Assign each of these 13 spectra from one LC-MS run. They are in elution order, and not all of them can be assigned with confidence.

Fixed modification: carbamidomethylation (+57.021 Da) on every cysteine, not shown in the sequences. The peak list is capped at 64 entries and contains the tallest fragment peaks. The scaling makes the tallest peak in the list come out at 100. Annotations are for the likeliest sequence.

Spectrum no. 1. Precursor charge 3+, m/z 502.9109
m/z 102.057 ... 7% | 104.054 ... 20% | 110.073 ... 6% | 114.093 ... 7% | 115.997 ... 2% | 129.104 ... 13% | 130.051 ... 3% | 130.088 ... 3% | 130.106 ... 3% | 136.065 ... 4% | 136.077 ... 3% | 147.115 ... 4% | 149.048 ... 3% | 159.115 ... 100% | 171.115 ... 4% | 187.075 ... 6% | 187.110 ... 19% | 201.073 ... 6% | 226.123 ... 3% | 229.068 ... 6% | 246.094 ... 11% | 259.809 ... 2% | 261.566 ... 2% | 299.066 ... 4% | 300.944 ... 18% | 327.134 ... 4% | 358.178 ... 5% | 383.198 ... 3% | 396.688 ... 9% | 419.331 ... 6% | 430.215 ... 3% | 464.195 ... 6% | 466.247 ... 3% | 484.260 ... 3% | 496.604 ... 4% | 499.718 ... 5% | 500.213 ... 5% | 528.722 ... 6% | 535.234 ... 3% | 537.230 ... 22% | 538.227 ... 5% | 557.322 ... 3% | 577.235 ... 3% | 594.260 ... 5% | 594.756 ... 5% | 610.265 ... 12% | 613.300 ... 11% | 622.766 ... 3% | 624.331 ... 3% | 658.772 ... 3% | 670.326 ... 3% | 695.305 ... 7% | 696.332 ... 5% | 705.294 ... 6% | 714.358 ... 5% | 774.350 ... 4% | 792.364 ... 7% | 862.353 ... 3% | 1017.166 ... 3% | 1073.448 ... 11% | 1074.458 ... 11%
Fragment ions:
y1 +K: 147.115
y5: 594.260
y6 +T: 695.305
y7 +P: 792.364
y7 2+: 396.688
b3 +ERP: 383.198
b4 +T: 484.260
b5 +E: 613.300
b6 +T: 714.358
y1-H2O: 129.104
y1-NH3: 130.088
y5-NH3: 577.235
y7-H2O: 774.350
b4-H2O: 466.247
b6-H2O: 696.332
a1: 102.057
immonium M: 104.054
y1-H2O iso1: 130.106
Peptide candidates:
* ERPTETPTSDNMK picked at isotope +1 (secure, 99%)
PTMs: none
Matched intensity: 25%
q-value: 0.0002
Source protein: Aryl-phospho-beta-d-glucosidase (bglH, A0A2X0QLW6)

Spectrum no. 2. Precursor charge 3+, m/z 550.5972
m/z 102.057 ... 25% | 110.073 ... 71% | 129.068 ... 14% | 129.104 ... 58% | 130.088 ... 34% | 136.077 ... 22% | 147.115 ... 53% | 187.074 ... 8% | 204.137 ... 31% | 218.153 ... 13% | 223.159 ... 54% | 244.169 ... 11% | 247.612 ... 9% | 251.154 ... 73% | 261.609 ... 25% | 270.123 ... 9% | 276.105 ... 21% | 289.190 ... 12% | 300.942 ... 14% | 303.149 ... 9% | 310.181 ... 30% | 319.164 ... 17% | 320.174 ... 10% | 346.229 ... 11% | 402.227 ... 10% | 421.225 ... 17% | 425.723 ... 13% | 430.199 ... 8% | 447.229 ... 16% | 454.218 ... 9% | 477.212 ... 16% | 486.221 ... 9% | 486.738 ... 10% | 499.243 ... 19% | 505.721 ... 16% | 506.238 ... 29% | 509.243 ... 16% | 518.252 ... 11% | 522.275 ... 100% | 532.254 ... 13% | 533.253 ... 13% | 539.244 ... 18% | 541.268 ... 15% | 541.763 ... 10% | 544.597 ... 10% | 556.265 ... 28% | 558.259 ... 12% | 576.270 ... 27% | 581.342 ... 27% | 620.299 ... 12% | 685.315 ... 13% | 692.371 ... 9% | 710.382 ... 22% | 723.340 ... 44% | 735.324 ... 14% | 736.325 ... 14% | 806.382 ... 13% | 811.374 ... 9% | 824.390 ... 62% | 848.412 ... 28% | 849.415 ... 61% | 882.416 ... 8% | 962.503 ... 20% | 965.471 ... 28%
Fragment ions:
y1 +K: 147.115
y2 +Y: 310.181
y5 +GTI: 581.342
y6 +E: 710.382
y8 2+ +GT[-18.0106]: 425.723
y9 +D: 965.471
y11 2+ +GE: 576.270
b5: 499.243
b6 +G: 556.265
b7 +E: 685.315
y1-H2O: 129.104
y1-NH3: 130.088
y6-H2O: 692.371
y10-NH3 2+: 539.244
b6-NH3 2+: 270.123
parent-H2O 3+: 544.597
immonium E: 102.057
immonium Y: 136.077
Peptide candidates:
* GRGNNGEDGT[-18.0106]EGTIYK (uncertain, 50%)
* GRGNNGED[-18.0106]GTEGTIYK (outside chance, 35%)
Source protein: Lipid II isoglutaminyl synthase (glutamine-hydrolyzing) subunit GatD (gatD, A0A2X0RZ09)

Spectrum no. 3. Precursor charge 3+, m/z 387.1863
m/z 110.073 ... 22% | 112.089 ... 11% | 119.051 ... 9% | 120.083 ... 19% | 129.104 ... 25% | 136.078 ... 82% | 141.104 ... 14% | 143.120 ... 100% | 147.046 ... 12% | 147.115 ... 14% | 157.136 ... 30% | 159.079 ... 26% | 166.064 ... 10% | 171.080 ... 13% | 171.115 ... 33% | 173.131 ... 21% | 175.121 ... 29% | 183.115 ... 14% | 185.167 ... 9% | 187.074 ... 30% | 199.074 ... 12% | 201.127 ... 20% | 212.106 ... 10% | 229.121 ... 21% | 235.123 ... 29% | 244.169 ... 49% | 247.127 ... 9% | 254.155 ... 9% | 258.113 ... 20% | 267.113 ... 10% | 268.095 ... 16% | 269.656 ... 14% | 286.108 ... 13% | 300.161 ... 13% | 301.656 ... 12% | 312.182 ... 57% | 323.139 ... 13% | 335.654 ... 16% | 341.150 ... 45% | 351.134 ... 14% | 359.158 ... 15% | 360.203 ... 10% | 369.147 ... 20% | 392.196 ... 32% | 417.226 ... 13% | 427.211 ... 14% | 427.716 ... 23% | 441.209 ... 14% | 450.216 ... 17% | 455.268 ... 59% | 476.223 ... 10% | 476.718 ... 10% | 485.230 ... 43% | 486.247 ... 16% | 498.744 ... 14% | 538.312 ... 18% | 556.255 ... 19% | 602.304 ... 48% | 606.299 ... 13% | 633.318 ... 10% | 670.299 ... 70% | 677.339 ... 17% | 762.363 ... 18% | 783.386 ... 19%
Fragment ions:
y1 +R: 175.121
y3 +GQ: 360.203
y4 +G: 417.226
y5 +S[-18.0106]: 486.247
y6 +F: 633.318
y7 +E: 762.363
y8 2+ +H: 450.216
y9 2+ +P: 498.744
y8-H2O 2+: 441.209
immonium H: 110.073
immonium R-NH3: 112.089
immonium F: 120.083
immonium Y: 136.078
Peptide candidates:
* YPHEFS[-18.0106]GGQR (favoured, 75%)

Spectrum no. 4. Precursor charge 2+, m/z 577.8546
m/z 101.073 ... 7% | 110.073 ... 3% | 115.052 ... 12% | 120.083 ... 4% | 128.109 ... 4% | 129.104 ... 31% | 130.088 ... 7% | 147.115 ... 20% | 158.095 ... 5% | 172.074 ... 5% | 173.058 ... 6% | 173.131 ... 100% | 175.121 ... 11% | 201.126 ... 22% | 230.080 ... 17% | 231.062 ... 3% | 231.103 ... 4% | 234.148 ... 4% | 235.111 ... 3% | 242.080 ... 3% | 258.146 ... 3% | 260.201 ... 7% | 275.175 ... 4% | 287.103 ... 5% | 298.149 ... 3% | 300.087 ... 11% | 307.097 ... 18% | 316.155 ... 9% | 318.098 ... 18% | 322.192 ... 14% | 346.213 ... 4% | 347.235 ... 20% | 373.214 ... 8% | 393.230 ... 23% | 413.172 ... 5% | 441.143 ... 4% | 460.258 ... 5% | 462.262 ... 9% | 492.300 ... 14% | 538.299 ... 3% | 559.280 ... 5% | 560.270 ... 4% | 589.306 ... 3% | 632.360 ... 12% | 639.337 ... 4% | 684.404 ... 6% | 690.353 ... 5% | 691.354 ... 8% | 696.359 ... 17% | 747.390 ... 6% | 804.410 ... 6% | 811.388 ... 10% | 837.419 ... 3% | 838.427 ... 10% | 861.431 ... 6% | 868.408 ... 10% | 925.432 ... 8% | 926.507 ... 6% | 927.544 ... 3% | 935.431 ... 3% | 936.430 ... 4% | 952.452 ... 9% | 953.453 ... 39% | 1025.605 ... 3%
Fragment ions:
y1 +K: 147.115
y3 +PE: 373.214
y6 +PIT: 684.404
y9 +VIE: 1025.605
y1-H2O: 129.104
y1-NH3: 130.088
y2-H2O: 258.146
b5-H2O 2+: 275.175
Peptide candidates:
* KVIEPITPEK picked at isotope +1 (favoured, 75%)

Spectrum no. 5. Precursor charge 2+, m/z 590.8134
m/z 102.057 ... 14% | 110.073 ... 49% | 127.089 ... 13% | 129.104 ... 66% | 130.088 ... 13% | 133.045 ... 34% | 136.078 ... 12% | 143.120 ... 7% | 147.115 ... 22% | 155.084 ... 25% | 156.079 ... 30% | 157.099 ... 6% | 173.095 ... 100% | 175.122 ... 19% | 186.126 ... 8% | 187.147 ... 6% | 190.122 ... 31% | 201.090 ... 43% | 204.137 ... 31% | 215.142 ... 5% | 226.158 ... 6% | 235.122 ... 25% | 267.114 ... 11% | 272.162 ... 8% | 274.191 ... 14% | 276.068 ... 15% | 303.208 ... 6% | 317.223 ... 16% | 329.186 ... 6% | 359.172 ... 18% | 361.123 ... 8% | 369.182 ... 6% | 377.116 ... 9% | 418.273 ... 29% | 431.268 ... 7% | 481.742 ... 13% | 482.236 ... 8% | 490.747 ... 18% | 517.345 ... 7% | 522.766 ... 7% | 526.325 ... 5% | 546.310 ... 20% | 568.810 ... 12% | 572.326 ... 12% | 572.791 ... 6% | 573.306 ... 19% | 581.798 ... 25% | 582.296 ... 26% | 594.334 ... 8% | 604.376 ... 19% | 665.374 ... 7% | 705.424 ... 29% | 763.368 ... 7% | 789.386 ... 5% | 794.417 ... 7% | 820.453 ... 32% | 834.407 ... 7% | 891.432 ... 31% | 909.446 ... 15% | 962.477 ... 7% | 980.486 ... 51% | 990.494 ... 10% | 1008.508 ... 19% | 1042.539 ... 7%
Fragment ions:
y1 +K: 147.115
y9: 909.446
y10 +A: 980.486
y10 2+: 490.747
b3 +TVA: 272.162
b8: 763.368
b9 +A: 834.407
y1-H2O: 129.104
y1-NH3: 130.088
y3-H2O: 329.186
y9-H2O: 891.432
y10-H2O: 962.477
y10-H2O 2+: 481.742
y10-NH3 2+: 482.236
parent-H2O 2+: 581.798
parent-NH3 2+: 582.296
Peptide candidates:
* TVAAM[+15.9949]TATAQ[+0.9840]AK (outside chance, 35%)
* TVAAM[+15.9949]TATAQAK picked at isotope +1 (outside chance, 5%)

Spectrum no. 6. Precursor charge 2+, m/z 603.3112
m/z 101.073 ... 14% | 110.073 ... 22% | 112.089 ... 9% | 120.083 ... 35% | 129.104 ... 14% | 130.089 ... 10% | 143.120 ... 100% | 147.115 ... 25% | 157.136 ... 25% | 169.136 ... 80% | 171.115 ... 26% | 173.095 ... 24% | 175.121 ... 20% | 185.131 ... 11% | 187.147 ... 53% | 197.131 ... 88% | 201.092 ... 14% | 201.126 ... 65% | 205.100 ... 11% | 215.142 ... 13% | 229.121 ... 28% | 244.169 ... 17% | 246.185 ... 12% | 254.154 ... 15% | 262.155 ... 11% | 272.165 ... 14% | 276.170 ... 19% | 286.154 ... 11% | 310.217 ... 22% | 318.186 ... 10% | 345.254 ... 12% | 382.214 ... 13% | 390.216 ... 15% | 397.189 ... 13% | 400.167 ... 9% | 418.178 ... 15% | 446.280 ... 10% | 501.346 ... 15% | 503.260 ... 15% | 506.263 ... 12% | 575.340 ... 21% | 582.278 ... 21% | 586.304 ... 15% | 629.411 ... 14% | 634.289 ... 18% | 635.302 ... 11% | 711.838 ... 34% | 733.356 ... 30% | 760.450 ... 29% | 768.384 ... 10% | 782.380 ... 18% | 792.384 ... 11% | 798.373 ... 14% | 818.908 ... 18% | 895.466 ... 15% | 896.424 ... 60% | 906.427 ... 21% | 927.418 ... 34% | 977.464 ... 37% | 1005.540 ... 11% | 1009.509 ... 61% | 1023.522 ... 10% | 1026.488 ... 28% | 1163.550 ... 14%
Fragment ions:
y1 +K: 147.115
y2 +V: 246.185
y3 +V: 345.254
y5 +GV: 501.346
y6 +Q: 629.411
y7 +M: 760.450
y1-H2O: 129.104
y1-NH3: 130.089
immonium Q: 101.073
immonium F: 120.083
Peptide candidates:
* D[-18.0106]GSGFMQGVVVK (outside chance, 20%)
* DGS[-18.0106]GFMQGVVVK (outside chance, 15%)

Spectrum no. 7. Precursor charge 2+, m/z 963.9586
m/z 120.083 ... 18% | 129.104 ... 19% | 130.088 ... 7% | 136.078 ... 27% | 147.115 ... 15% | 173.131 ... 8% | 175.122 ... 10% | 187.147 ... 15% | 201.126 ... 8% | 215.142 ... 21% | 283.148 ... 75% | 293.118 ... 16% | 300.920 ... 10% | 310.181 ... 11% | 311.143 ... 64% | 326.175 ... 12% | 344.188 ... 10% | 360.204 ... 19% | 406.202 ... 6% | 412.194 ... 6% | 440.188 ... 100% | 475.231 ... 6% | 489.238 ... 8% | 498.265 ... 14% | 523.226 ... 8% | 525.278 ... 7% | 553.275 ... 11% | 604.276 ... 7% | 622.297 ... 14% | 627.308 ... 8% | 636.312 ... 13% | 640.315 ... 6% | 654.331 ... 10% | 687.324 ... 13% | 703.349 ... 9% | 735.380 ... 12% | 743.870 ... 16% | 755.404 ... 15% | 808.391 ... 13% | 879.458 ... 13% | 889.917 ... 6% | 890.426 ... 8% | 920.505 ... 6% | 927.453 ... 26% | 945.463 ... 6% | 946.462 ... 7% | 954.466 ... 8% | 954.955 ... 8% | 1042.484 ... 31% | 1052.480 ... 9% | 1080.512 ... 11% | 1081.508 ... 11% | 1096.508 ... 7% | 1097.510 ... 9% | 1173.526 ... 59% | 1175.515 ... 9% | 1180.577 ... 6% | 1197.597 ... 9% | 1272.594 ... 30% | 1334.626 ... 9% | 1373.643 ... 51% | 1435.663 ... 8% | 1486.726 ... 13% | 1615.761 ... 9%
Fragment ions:
y1 +K: 147.115
y2 +Y: 310.181
y4 +ST: 498.265
y5 +E: 627.308
y6 +K: 755.404
y8 +GD: 927.453
y9 +D: 1042.484
y10 +M: 1173.526
y11 +V: 1272.594
y12 +T: 1373.643
y12 2+: 687.324
y13 +I: 1486.726
y13 2+: 743.870
y14 +E: 1615.761
y14 2+: 808.391
y15 2+ +Y: 889.917
b2 +FY: 311.143
b3 +E: 440.188
b4 +I: 553.275
y1-H2O: 129.104
y1-NH3: 130.088
b5-H2O: 636.312
b6-H2O: 735.380
a2: 283.148
a3: 412.194
a4: 525.278
parent-NH3 2+: 954.955
int(TV-CO): 173.131
int(IT-CO): 187.147
int(TV): 201.126
int(IT): 215.142
int(YE): 293.118
int(EIT-H2O): 326.175
int(EIT): 344.188
int(YEI): 406.202
immonium F: 120.083
immonium Y: 136.078
y15 2+ iso1: 890.426
Peptide candidates:
* FYEITVMDGDKESTYK picked at isotope +1 (secure, 99%)
PTMs: none
Matched intensity: 77%
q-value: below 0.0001

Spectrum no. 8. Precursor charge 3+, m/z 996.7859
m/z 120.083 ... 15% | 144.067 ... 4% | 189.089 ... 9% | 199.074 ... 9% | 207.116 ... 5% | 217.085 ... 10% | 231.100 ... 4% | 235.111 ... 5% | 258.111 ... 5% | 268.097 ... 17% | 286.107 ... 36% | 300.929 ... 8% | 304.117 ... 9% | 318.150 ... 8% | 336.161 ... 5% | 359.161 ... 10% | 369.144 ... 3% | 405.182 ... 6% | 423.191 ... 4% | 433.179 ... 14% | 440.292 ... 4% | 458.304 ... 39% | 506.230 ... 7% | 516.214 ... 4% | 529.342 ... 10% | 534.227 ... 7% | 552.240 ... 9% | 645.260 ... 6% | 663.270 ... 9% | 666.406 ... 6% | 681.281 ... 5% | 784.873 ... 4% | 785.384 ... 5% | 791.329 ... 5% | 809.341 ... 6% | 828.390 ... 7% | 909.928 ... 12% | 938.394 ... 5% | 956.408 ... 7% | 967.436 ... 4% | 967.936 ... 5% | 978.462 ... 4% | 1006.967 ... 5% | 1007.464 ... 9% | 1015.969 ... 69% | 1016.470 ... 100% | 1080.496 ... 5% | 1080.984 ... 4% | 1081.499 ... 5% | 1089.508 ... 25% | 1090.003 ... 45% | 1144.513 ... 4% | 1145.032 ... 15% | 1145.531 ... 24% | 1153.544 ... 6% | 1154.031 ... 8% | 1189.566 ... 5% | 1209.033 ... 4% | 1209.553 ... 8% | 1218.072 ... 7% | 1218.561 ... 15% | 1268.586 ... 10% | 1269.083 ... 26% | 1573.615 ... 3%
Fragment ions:
y4: 458.304
y5 +A: 529.342
y6 +H: 666.406
y10: 1189.566
y14 2+: 784.873
y15 2+ +S: 828.390
y16 2+ +Y: 909.928
y17 2+ +D: 967.436
y18 2+ +P: 1015.969
y19 2+ +F: 1089.508
y20 2+ +Q: 1153.544
y21 2+ +E: 1218.072
y22 2+ +T: 1268.586
b2 +DT: 217.085
b3 +S: 304.117
b5 +FT: 552.240
b6 +E: 681.281
b7 +Q: 809.341
b8 +F: 956.408
y4-H2O: 440.292
y18-H2O 2+: 1006.967
y18-NH3 2+: 1007.464
y19-H2O 2+: 1080.496
y19-NH3 2+: 1080.984
y20-H2O 2+: 1144.513
y20-NH3 2+: 1145.032
y21-H2O 2+: 1209.033
y21-NH3 2+: 1209.553
b2-H2O: 199.074
b3-H2O: 286.107
b4-H2O: 433.179
b5-H2O: 534.227
b6-H2O: 663.270
b7-H2O: 791.329
b8-H2O: 938.394
a2: 189.089
int(SF-CO): 207.116
int(TE): 231.100
int(SF): 235.111
int(EQ): 258.111
int(TSF-H2O): 318.150
int(TSF): 336.161
int(TEQ): 359.161
int(EQF): 405.182
int(FTEQ): 506.230
immonium F: 120.083
y17 2+ iso1: 967.936
y18 2+ iso1: 1016.470
y19 2+ iso1: 1090.003
y20-NH3 2+ iso1: 1145.531
y22 2+ iso1: 1269.083
Peptide candidates:
* DTSFTEQFPDYSGGHQCSFEHAPTIK picked at isotope +2 (secure, 99%)
PTMs: only the fixed ones
Matched intensity: 88%
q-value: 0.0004
Source protein: ATP-dependent helicase/nuclease subunit A (addA, A0A291KE63)

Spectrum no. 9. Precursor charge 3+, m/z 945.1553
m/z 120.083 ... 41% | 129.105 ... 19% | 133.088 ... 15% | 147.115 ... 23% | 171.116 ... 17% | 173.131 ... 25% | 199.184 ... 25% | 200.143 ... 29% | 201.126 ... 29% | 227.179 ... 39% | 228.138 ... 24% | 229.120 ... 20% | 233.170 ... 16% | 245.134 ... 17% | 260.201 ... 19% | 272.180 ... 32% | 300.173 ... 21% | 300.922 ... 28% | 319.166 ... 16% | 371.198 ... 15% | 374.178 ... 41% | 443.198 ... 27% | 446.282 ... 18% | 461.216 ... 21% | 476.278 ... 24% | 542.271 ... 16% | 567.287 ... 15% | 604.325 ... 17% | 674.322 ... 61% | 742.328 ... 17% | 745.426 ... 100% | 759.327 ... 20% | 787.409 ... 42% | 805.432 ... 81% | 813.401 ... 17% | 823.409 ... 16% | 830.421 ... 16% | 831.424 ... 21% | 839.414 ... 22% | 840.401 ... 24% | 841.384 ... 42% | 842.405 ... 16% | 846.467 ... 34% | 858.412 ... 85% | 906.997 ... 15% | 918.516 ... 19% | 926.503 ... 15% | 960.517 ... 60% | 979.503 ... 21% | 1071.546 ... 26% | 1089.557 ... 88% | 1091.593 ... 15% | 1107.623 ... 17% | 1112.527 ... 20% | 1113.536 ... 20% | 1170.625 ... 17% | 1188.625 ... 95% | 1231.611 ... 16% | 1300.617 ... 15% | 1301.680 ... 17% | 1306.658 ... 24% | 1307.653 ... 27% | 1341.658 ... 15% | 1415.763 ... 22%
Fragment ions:
y1 +K: 147.115
y2 +L: 260.201
y4 +SE: 476.278
y7 +PTA: 745.426
y8 +T: 846.467
y9 +N: 960.517
y10 +E: 1089.557
y11 +V: 1188.625
y13 +NI: 1415.763
b2 +WL: 300.173
b7: 858.412
y1-H2O: 129.105
y10-H2O: 1071.546
y11-H2O: 1170.625
y18-NH3 2+: 979.503
b7-H2O: 840.401
b7-NH3: 841.384
b11-H2O: 1300.617
a2: 272.180
a7: 830.421
int(TPTA): 371.198
int(PFE): 374.178
int(PFESVN): 674.322
immonium F: 120.083
a7 iso1: 831.424
Peptide candidates:
* WLTDNEVPFESVNIVENTPTASELK picked at isotope +1 (secure, 98%)
PTMs: none
Matched intensity: 53%
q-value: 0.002
Source protein: Putative oxidoreductase with thioredoxin domain (yusI, A0A1D2KKU5)

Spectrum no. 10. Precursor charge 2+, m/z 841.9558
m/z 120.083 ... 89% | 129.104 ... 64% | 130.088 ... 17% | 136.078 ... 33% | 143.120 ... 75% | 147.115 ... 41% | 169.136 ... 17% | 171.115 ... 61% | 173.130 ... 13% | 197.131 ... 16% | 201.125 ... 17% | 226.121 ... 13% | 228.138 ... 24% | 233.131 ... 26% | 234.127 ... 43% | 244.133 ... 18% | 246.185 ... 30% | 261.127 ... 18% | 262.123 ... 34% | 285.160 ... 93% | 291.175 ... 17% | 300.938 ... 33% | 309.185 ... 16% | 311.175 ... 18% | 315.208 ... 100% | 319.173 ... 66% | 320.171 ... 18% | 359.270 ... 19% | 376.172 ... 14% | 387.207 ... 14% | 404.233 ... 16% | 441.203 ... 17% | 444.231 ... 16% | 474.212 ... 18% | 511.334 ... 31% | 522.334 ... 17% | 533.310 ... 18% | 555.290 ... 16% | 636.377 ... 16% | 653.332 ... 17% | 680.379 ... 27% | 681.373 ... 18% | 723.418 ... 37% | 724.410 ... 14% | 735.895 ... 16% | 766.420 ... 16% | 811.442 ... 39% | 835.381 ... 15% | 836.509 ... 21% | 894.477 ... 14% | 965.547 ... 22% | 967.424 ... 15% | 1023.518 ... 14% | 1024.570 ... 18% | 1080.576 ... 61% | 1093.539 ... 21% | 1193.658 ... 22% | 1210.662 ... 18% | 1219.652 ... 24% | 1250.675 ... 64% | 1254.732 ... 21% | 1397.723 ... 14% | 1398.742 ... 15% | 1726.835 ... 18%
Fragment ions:
y1 +K: 147.115
y2 +V: 246.185
y3 +I: 359.270
y4 +Y: 522.334
y5 +N: 636.377
y6 +S: 723.418
y7 +L: 836.509
y8 +E: 965.547
y9 +D: 1080.576
y10 +L: 1193.658
y11 +G: 1250.675
b2 +GI: 171.115
b3 +N: 285.160
y1-H2O: 129.104
y1-NH3: 130.088
a2: 143.120
immonium F: 120.083
immonium Y: 136.078
Peptide candidates:
* GINFGLDELSNYIVK picked at isotope +1 (secure, 99%)
PTMs: none
Matched intensity: 43%
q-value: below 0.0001

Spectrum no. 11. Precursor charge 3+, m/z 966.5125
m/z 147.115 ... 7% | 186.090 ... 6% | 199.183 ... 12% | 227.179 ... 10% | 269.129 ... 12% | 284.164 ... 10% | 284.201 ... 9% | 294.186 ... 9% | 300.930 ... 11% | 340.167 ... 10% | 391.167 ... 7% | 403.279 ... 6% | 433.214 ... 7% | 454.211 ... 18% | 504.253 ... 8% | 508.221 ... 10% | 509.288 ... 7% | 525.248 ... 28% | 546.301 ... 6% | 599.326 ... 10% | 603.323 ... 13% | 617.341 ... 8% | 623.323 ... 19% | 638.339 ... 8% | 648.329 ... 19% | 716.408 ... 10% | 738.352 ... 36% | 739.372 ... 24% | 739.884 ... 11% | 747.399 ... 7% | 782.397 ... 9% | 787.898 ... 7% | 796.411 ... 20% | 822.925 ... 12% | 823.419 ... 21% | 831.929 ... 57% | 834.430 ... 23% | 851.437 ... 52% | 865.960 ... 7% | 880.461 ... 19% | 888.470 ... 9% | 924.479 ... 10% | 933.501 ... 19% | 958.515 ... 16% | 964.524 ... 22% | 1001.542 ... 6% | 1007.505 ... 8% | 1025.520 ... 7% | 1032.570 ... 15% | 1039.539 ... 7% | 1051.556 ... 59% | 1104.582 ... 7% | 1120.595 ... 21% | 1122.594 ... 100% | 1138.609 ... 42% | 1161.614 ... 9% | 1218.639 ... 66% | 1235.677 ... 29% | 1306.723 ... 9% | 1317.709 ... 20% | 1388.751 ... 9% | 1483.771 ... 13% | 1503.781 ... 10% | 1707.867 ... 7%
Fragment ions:
y1 +K: 147.115
y2 +F: 294.186
y5 +NSQ: 623.323
y6 +D: 738.352
y7 +I: 851.437
y8 +L: 964.524
y9 +S: 1051.556
y10 +A: 1122.594
y11 +I: 1235.677
y12 +A: 1306.723
y17 2+: 880.461
b8: 924.479
b9 +T: 1025.520
b10 +L: 1138.609
b15 2+: 796.411
b16 2+ +A: 831.929
b17 2+ +I: 888.470
y10-H2O: 1104.582
b9-H2O: 1007.505
b10-H2O: 1120.595
b11-NH3: 1218.639
b12-NH3 2+: 638.339
b15-NH3 2+: 787.898
b16-H2O 2+: 822.925
b16-NH3 2+: 823.419
int(NA): 186.090
int(LI-CO): 199.183
int(LI): 227.179
int(PGN): 269.129
int(PGNA): 340.167
int(PGNAN): 454.211
int(PGNANA): 525.248
Peptide candidates:
* VN[+0.9840]NTLIMHTLPGNANAIASLIDNSQFK (uncertain, 60%)
* VNN[+0.9840]TLIMHTLPGNANAIASLIDNSQFK (outside chance, 35%)
Source protein: Arginine repressor (argR, A0A1D2LVQ4)

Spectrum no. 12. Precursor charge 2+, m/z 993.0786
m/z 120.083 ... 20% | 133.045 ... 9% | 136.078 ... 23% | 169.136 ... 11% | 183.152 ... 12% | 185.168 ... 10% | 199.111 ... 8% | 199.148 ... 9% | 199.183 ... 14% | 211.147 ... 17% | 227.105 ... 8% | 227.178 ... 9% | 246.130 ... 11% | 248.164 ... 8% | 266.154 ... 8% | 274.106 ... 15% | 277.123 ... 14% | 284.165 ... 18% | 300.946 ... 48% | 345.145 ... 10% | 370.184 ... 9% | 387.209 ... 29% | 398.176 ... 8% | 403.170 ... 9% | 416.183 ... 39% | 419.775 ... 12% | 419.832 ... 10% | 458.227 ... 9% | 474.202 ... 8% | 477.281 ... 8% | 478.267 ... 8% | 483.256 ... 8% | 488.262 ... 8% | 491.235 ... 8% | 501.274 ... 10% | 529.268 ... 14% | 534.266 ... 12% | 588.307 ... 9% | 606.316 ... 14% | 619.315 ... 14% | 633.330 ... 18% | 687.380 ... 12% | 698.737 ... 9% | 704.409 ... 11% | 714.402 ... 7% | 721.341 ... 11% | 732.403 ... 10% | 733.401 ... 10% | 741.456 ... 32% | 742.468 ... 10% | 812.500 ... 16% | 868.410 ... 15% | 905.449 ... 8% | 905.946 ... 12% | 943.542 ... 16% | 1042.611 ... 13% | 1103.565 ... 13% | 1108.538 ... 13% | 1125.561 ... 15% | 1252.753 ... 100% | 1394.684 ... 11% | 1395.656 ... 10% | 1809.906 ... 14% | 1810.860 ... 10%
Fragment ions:
y7: 741.456
y8 +A: 812.500
y9 +M: 943.542
y10 +V: 1042.611
y12 +PI: 1252.753
b2 +VV: 199.148
b6: 619.315
b7 +L: 732.403
a7: 704.409
int(ESG): 274.106
immonium F: 120.083
b7 iso1: 733.401
Peptide candidates:
* VVFESGLPIVMAPLDVGLK picked at isotope +1 (probable, 90%)
PTMs: none
Matched intensity: 29%
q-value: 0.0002
Source protein: Ribonucleoside hydrolase RihC (CNY62_00340, A0A1D2KV14)

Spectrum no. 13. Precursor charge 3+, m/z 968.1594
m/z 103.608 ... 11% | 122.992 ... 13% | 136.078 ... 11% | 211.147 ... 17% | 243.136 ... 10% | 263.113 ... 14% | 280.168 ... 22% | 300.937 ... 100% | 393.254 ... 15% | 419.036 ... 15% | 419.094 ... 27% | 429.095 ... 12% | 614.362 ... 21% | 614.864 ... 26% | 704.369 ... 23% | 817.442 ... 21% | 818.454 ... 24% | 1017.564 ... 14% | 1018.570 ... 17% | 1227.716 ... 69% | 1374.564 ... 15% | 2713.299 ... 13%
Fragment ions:
y6: 704.369
y7 +L: 817.442
y9 +SI: 1017.564
y11 +PL: 1227.716
y11 2+: 614.362
b13: 1374.564
y11 2+ iso1: 614.864
y9 iso1: 1018.570
Peptide candidates:
* ESDEFSDGHIEGAISVPLSILSEELAR picked at isotope +2 (uncertain, 60%)

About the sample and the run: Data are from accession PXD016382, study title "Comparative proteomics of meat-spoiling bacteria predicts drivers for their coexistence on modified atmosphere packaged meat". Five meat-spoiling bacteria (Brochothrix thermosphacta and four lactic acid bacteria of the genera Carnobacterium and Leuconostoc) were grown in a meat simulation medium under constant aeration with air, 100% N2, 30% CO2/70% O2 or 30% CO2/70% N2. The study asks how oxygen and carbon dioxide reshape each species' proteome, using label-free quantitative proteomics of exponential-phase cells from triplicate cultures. The sample: material: bacterial cells; medium: meat simulation medium; time: exponential growth phase. Protein cleavage by trypsin. Fragmentation: HCD; instrument: Q Exactive HF-X.